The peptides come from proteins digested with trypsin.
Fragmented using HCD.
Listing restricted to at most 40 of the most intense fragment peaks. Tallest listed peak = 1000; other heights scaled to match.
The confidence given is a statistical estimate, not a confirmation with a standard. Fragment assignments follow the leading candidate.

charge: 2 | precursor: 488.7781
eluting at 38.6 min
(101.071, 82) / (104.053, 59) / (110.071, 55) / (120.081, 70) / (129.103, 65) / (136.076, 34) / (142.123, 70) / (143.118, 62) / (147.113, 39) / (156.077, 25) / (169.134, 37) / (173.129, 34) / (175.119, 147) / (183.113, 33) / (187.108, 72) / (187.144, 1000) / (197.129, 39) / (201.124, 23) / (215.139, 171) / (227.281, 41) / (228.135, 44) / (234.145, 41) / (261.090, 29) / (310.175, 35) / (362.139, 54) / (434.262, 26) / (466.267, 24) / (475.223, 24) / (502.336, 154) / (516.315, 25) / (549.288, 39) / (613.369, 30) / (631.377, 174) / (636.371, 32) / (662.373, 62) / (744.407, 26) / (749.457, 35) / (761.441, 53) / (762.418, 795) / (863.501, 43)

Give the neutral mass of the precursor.
975.542 Da = 2 × (m/z − 1.00728).

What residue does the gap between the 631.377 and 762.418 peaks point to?
The residue mass of methionine (M) is 131.040, which matches the gap of 131.041.

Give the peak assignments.
immonium M (104.05) | y1 (175.12) | a2 (187.14) | b2-H2O (197.13) | b2 (215.14) | internal ME (261.09) | internal MET (362.14) | b4 (475.22) | y4 (502.34) | y5-H2O (613.37) | y5 (631.38) | y6-H2O (744.41) | y6 (762.42)

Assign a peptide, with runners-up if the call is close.
TIMETLIR (confidence 0.98)

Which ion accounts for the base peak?
That's a2 at m/z 187.144, in other words the first 2 residues (TI), charge 1+, minus CO.

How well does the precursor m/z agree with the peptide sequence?
The mass error is -0.7 ppm, as the calculated m/z is 488.7784.

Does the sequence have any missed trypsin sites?
No.